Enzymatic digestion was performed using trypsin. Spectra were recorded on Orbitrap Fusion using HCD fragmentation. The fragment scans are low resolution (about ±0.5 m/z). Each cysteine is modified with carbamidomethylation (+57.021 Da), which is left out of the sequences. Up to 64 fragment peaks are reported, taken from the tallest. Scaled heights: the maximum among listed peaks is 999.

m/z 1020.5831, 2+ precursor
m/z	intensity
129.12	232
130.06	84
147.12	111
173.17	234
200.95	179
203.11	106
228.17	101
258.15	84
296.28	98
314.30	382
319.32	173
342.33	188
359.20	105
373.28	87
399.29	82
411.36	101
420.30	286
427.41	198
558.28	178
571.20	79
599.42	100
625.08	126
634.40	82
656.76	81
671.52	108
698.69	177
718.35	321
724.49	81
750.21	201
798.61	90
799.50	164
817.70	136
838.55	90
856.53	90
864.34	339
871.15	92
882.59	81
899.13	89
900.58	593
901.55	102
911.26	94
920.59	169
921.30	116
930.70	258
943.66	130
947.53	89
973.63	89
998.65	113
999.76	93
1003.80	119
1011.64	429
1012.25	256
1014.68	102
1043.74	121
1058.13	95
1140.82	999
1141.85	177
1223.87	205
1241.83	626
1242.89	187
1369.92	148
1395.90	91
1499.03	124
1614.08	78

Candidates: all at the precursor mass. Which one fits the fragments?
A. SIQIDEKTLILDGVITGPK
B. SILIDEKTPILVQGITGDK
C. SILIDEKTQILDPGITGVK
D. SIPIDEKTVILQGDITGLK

B; SILIDEKTPILVQGITGDK.

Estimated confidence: very high, 99%
Peaks accounted for:
m/z 129.12: y1-H2O
m/z 147.12: y1
m/z 173.17: a2
m/z 296.28: b3-H2O
m/z 314.30: b3
m/z 319.32: y3
m/z 420.30: y4
m/z 427.41: b4
m/z 571.20: y11++
m/z 671.52: b6
m/z 718.35: y7
m/z 750.21: y14++
m/z 799.50: b7 or y8-H2O
m/z 817.70: y8
m/z 864.34: y16++
m/z 882.59: b8-H2O
m/z 900.58: b8
m/z 901.55: b8 isotope
m/z 920.59: y17++
m/z 930.70: y9
m/z 1011.64: parent-H2O++
m/z 1043.74: y10
m/z 1140.82: y11
m/z 1141.85: y11 isotope
m/z 1223.87: b11
m/z 1241.83: y12
m/z 1242.89: y12 isotope
m/z 1369.92: y13
m/z 1499.03: y14
m/z 1614.08: y15